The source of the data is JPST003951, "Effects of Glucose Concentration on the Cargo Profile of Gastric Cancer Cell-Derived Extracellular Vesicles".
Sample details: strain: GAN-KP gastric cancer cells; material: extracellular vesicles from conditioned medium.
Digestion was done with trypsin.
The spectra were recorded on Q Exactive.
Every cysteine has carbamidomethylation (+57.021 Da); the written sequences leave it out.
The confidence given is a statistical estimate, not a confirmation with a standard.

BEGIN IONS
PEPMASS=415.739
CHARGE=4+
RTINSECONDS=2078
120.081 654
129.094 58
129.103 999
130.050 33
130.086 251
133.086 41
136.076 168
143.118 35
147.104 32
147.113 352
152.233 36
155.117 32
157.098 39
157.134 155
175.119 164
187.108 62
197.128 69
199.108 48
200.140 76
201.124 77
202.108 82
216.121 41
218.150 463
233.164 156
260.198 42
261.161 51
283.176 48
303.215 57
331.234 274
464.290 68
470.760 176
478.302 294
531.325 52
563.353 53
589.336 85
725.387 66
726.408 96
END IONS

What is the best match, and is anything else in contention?
KSPVAKDVDLEFLAK (confidence 99%)

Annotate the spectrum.
imm F = 120.081; y1-18 = 129.103; y1-17 = 130.086; y1 = 147.113; b3(2+) = 157.098; internal-PV = 197.128; b2-17 = 199.108; y2-18 = 200.140; y2-17 = 201.124; y2 = 218.150; internal-FL-28 = 233.164; internal-FL = 261.161; y3 = 331.234; b9(2+) = 470.760; y4 = 478.302; b7 = 726.408

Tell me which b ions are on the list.
b3, b7 and b9.

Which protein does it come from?
Transitional endoplasmic reticulum ATPase (Vcp, Q01853), residues 663 to 677.